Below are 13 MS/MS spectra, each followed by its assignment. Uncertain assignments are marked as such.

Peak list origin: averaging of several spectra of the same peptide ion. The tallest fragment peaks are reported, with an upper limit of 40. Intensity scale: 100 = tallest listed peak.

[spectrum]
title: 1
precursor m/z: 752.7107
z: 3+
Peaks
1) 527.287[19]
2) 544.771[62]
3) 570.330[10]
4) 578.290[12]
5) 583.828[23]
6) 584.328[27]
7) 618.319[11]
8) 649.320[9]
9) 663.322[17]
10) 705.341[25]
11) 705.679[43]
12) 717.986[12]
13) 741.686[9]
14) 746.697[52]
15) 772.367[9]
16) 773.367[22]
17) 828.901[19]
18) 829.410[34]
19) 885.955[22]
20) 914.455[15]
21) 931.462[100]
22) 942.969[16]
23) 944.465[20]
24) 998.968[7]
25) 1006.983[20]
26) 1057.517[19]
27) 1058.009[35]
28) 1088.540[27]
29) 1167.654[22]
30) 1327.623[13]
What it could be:
1) AATQDILTTHC[+57.0215]IPSAASEELK | 90%
Peak annotations: 931.462 y9, 772.367 y14++, 828.901 y15++ +L, 942.969 y17++ +DI, 1006.983 y18++ +Q, 1057.517 y19++ +T, 705.341 y19+++, 663.322 b12++, 998.968 b19++, 914.455 y9-NH3, 746.697 precursor-H2O+++, 705.679 y19+++ iso1, 829.410 y15++ iso1, 1058.009 y19++ iso1

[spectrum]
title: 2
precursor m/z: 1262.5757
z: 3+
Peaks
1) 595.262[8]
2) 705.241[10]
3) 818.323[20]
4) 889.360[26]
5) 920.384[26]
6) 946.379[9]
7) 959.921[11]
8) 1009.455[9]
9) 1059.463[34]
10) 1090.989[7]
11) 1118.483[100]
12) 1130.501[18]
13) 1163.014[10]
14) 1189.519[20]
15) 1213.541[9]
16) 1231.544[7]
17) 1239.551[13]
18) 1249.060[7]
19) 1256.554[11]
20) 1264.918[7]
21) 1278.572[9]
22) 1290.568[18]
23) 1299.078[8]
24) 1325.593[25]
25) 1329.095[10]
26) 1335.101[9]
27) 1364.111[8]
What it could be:
1) AEC[+57.0215]SEQLAGLATC[+57.0215]LTYVQEQATATAPTPDC[+57.0215]C[+57.0215]AGLK | 90%
Peak annotations: 920.384 y8, 1118.483 y10 +PT, 1189.519 y11 +A, 595.262 y11++, 1290.568 y12 +T, 959.921 y18++, 1009.455 y19++ +V, 1090.989 y20++ +Y, 1364.111 y25++, 705.241 b6, 818.323 b7 +L, 889.360 b8 +A, 946.379 b9 +G, 1059.463 b10 +L, 1130.501 b11 +A, 1231.544 b12 +T, 1213.541 b12-H2O, 1256.554 precursor-H2O+++

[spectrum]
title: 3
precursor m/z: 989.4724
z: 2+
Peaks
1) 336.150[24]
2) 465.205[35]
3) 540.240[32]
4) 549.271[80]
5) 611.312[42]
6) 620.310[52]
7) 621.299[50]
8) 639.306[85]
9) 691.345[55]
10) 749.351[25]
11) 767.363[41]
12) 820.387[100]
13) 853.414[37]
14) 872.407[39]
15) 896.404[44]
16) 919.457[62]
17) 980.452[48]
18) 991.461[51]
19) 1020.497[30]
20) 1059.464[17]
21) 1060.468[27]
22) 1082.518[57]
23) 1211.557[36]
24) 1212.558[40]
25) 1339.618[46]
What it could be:
1) AYTFGVQEYVEAATLC[+57.0215]R | 99%
Peak annotations: 549.271 y4, 620.310 y5 +A, 691.345 y6 +A, 820.387 y7 +E, 919.457 y8 +V, 1082.518 y9 +Y, 1211.557 y10 +E, 1339.618 y11 +Q, 872.407 y15++, 336.150 b3 +AYT, 540.240 b5 +FG, 639.306 b6 +V, 767.363 b7 +Q, 896.404 b8 +E, 1059.464 b9 +Y, 465.205 b4-H2O, 621.299 b6-H2O, 749.351 b7-H2O, 611.312 a6, 980.452 precursor-H2O++, 1212.558 y10 iso1

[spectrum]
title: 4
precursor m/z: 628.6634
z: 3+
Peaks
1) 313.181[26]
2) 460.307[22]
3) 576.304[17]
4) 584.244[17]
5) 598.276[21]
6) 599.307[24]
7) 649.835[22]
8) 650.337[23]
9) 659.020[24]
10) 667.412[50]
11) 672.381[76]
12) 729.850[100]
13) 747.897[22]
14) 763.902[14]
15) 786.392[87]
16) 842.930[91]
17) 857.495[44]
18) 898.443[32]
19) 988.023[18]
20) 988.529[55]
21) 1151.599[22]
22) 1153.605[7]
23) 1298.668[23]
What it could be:
1) AQLIC[+57.0215]FYMGKPDLSLK | 99%
Peak annotations: 460.307 y4, 672.381 y6 +PD, 857.495 y8 +GK, 988.529 y9 +M, 1151.599 y10 +Y, 576.304 y10++, 1298.668 y11 +F, 649.835 y11++, 729.850 y12++ +C[+57.0215], 786.392 y13++ +I, 842.930 y14++ +L, 313.181 b3 +AQL, 898.443 y15-NH3++, 598.276 b10-NH3++, 584.244 int. IC[+57.0215]FY, 650.337 y11++ iso1

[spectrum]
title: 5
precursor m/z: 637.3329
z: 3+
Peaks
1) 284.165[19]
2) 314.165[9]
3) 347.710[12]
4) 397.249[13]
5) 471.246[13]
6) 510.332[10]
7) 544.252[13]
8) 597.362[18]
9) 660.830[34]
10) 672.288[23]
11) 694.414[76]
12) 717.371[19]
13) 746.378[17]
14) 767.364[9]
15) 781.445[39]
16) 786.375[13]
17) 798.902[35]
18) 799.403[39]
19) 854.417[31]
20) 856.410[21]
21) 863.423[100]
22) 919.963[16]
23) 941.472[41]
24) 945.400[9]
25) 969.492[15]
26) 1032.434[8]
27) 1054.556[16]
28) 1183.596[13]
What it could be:
1) ALEYLHEIC[+57.0215]SPSIIHK | 99%
Peak annotations: 284.165 y2 +HK, 397.249 y3 +I, 510.332 y4 +I, 597.362 y5 +S, 694.414 y6 +P, 347.710 y6++, 781.445 y7 +S, 941.472 y8 +C[+57.0215], 1054.556 y9 +I, 1183.596 y10 +E, 660.830 y11++ +H, 717.371 y12++ +L, 798.902 y13++ +Y, 863.423 y14++ +E, 919.963 y15++ +L, 314.165 b3 +ALE, 856.410 b7, 969.492 b8 +I, 854.417 y14-H2O++, 799.403 y13++ iso1

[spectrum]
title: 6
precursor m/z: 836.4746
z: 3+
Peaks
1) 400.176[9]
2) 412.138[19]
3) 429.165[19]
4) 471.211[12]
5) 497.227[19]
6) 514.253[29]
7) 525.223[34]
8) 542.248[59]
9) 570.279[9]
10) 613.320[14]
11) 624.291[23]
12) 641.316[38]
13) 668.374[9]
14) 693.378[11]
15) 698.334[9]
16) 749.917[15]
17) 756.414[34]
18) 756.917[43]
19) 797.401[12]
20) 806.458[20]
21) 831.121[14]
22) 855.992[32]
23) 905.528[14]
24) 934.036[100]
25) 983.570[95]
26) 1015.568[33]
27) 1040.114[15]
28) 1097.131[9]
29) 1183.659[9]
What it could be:
1) AAGDNIVGVVLLQELPHLSHLGVR | 90%
Peak annotations: 668.374 y6, 1015.568 y9 +PHL, 693.378 y12++ +QEL, 749.917 y13++ +L, 806.458 y14++ +L, 855.992 y15++ +V, 905.528 y16++ +V, 934.036 y17++ +G, 983.570 y18++ +V, 1040.114 y19++ +I, 1097.131 y20++ +N, 429.165 b5, 542.248 b6 +I, 641.316 b7 +V, 698.334 b8 +G, 797.401 b9 +V, 412.138 b5-NH3, 525.223 b6-NH3, 624.291 b7-NH3, 514.253 a6, 613.320 a7, 400.176 int. GDNI

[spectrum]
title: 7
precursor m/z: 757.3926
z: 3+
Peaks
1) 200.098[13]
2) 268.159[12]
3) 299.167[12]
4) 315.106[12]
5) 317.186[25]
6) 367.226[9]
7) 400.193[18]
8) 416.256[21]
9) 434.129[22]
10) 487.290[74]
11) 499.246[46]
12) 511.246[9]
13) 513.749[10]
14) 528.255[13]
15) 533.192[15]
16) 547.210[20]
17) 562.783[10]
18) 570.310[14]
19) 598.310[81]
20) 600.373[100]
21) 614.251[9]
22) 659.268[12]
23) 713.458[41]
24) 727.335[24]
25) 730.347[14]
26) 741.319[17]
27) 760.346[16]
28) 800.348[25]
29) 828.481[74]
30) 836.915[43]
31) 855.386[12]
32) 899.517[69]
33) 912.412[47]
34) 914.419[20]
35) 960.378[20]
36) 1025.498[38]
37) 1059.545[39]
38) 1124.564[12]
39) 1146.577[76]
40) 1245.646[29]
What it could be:
1) AQVEAVC[+57.0215]PGIVSC[+57.0215]ADILAVAAR | 99%
Peak annotations: 317.186 y3 +AAR, 416.256 y4 +V, 487.290 y5 +A, 600.373 y6 +L, 713.458 y7 +I, 828.481 y8 +D, 899.517 y9 +A, 1059.545 y10 +C[+57.0215], 1146.577 y11 +S, 1245.646 y12 +V, 836.915 y16++, 200.098 b2 +AQ, 299.167 b3 +V, 499.246 b5 +EA, 598.310 b6 +V, 855.386 b8 +C[+57.0215]P, 912.412 b9 +G, 1025.498 b10 +I, 1124.564 b11 +V, 741.319 b7-NH3, 570.310 a6, 268.159 int. PGI, 315.106 int. C[+57.0215]PG, 367.226 int. PGIV, 434.129 int. SC[+57.0215]AD

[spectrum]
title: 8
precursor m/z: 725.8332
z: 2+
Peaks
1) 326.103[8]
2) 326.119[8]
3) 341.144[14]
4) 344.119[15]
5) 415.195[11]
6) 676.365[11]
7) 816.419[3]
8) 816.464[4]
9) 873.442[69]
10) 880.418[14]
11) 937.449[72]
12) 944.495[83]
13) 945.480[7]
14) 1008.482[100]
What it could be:
1) DGGGGVAGGM[+15.9949]SDSVLR | 90%
Peak annotations: 676.365 y6, 880.418 y8 +GM[+15.9949], 937.449 y9 +G, 1008.482 y10 +A, 344.119 b5, 816.419 y8-CH4SO, 873.442 y9-CH4SO, 944.495 y10-CH4SO, 326.103 b5-H2O

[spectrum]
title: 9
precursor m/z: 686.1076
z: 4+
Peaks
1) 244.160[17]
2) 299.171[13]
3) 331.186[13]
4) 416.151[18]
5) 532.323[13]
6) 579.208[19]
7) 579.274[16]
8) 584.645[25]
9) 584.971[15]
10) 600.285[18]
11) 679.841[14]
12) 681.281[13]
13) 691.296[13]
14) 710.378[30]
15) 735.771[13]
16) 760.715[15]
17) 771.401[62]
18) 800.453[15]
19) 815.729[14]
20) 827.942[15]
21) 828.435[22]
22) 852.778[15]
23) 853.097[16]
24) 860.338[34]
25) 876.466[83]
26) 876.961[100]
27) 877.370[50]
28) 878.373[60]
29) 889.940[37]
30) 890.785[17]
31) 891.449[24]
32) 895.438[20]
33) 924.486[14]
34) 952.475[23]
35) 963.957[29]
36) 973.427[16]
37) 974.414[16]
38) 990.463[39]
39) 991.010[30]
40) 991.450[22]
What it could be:
1) ANLYHYDLPLALHEQYLGWLSPK | 99%
Peak annotations: 244.160 y2 +PK, 331.186 y3 +S, 800.453 y7, 771.401 y13++, 827.942 y14++ +L, 876.466 y15++ +P, 584.645 y15+++, 760.715 y19+++, 852.778 y21+++ +LY, 890.785 y22+++ +N, 299.171 b3 +ANL, 877.370 b7, 990.463 b8 +L, 889.940 b15++, 924.486 y16-NH3++, 860.338 b7-NH3, 973.427 b8-NH3, 416.151 int. HYD, 532.323 int. PLALH, 579.208 int. YHYD, 584.971 y15+++ iso1, 828.435 y14++ iso1, 876.961 y15++ iso1, 991.450 b8 iso1

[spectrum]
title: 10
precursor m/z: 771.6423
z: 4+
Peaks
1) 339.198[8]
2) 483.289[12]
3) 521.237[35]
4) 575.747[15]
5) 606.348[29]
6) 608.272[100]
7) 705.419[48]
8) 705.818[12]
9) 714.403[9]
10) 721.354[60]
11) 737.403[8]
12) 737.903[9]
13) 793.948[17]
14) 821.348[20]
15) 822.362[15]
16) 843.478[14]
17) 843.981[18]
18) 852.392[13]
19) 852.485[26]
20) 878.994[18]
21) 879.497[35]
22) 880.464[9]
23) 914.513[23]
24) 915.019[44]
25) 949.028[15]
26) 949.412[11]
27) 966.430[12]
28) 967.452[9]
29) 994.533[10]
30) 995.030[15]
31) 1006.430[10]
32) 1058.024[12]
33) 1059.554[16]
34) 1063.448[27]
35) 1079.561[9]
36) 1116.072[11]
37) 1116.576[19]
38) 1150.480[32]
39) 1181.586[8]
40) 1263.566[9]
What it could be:
1) ALGQIKPPGVEVHFIVAAC[+57.0215]EN[+0.9840]MISGTGMR | 55%
2) ALGQ[+0.9840]IKPPGVEVHFIVAAC[+57.0215]ENMISGTGMR | 30%
Localization is not certain.
Peak annotations, taking the likeliest candidate: 521.237 y5, 608.272 y6 +S, 721.354 y7 +I, 852.392 y8 +M, 483.289 b5, 737.403 b14++, 793.948 b15++ +I, 843.478 b16++ +V, 878.994 b17++ +A, 914.513 b18++ +A, 994.533 b19++ +C[+57.0215], 1116.576 b21++ +EN[+0.9840], 949.412 y9-H2O, 737.903 b14++ iso1, 843.981 b16++ iso1, 879.497 b17++ iso1, 915.019 b18++ iso1, 995.030 b19++ iso1

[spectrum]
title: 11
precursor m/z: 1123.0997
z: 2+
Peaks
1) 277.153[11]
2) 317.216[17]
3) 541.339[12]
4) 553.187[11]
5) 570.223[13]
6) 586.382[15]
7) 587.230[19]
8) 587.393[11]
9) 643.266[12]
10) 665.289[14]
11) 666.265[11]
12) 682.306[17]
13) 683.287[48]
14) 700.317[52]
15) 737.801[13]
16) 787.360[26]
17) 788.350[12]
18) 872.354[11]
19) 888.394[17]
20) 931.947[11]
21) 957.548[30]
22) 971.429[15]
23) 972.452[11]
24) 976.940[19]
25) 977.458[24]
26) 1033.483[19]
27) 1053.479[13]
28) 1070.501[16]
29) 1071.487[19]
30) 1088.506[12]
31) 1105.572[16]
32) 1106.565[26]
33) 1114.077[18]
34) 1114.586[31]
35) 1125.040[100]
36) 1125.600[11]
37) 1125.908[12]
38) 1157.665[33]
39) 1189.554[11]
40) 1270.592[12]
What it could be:
1) ANSEANLSTTVTVEELGVLGLK | 90%
Peak annotations: 317.216 y3 +GLK, 586.382 y6 +GVL, 957.548 y9 +EEL, 1157.665 y11 +TV, 587.230 b6, 700.317 b7 +L, 888.394 b9 +ST, 1088.506 b11 +TV, 1189.554 b12 +T, 682.306 b7-H2O, 683.287 b7-NH3, 971.429 b10-H2O, 1070.501 b11-H2O, 1071.487 b11-NH3, 1114.077 precursor-H2O++, 587.393 y6 iso1, 1114.586 precursor-H2O++ iso1

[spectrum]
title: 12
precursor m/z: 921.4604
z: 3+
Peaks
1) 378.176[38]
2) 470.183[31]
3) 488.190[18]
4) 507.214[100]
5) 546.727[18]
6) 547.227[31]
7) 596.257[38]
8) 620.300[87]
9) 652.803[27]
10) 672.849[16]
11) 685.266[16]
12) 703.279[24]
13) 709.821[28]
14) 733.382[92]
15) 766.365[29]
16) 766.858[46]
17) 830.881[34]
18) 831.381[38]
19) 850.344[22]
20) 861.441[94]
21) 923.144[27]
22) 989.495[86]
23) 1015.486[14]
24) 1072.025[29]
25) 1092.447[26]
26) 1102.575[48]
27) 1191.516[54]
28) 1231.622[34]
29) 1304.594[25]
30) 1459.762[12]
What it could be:
1) DGVSESQFNQVLNIELQQIIEAC[+57.0215]K | 99%
Peak annotations: 378.176 y3 +AC[+57.0215]K, 507.214 y4 +E, 620.300 y5 +I, 733.382 y6 +I, 861.441 y7 +Q, 989.495 y8 +Q, 1102.575 y9 +L, 1231.622 y10 +E, 672.849 y11++ +I, 488.190 b5, 703.279 b7 +SQ, 850.344 b8 +F, 1092.447 b10 +NQ, 1191.516 b11 +V, 1304.594 b12 +L, 470.183 b5-H2O, 685.266 b7-H2O

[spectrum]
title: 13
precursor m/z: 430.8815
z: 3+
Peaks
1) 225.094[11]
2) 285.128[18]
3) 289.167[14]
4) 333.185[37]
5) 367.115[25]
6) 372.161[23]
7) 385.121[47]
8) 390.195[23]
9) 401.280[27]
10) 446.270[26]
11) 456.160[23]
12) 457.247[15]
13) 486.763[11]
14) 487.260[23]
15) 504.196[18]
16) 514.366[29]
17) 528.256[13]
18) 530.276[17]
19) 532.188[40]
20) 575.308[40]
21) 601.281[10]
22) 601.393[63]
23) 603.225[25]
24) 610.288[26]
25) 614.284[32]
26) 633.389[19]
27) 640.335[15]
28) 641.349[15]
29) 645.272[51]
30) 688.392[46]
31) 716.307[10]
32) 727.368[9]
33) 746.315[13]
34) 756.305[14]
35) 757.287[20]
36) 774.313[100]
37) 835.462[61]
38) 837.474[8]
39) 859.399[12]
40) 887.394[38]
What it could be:
1) AC[+57.0215]SHFIELWK | 99%
Peak annotations: 333.185 y2 +WK, 446.270 y3 +L, 575.308 y4 +E, 688.392 y5 +I, 835.462 y6 +F, 486.763 y7++ +H, 530.276 y8++ +S, 610.288 y9++ +C[+57.0215], 456.160 b4, 603.225 b5 +F, 716.307 b6 +I, 601.281 y9-H2O++, 367.115 int. C[+57.0215]SH-H2O, 372.161 int. SHF, 385.121 int. C[+57.0215]SH, 390.195 int. FIE, 532.188 int. C[+57.0215]SHF

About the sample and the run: The biological material was derived from Zea mays. Peptide fragmentation: CID.